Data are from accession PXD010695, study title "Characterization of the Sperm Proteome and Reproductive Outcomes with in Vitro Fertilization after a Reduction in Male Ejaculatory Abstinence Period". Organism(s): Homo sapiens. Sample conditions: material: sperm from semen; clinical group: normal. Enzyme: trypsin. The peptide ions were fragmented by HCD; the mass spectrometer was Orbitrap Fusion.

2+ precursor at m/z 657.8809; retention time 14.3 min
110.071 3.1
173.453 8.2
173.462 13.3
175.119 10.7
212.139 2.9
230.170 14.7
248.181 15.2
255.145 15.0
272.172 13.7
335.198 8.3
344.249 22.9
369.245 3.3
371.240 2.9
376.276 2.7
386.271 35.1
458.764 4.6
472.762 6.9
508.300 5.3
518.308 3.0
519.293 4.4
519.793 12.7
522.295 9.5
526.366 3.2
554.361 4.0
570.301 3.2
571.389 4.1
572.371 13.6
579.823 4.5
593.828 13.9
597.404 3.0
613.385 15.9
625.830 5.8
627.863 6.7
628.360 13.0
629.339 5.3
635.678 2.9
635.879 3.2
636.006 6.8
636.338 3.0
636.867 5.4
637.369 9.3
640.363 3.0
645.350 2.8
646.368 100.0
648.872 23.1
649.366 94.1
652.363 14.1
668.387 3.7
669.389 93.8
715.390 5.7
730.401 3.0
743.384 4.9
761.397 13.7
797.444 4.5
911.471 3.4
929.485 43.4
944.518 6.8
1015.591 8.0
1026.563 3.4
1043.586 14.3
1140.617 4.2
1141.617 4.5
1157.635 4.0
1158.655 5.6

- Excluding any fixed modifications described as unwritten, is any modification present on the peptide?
  Yes. To be listed: a TMT 6/10/11-plex tag on the N-terminus and deamidation on N4.

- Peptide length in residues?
  Length: 9 residues.

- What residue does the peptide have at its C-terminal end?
  Arginine, i.e. R.

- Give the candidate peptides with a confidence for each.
  [TMT6plex]-RPAN[Deamidated]QFVPR - confident

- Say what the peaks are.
  y1 at 175.12; intact tag at 230.17; y2-NH3 at 255.15; y2 at 272.17; b4++ at 335.20; y3 at 371.24; b1 at 386.27; b6++ at 472.76; y4 at 518.31; b7++ at 522.30; a3 at 526.37; b3 at 554.36; y5-NH3 at 629.34; y5 at 646.37; prec-H2O++ at 648.87; prec-NH3++ at 649.37; b4-NH3 at 652.36; b4 at 669.39; y6 at 761.40; b5 at 797.44; y8 at 929.49; b6 at 944.52; a7 at 1015.59; b7-NH3 at 1026.56; b7 at 1043.59

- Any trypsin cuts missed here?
  No.

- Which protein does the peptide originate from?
  Casein kinase II subunit beta (CSNK2B, P67870), residues 178 to 186.

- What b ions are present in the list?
  b1, b3, b4, b5, b6 and b7.

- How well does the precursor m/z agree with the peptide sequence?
  The theoretical m/z is 657.8776, which gives an error of +5.0 ppm.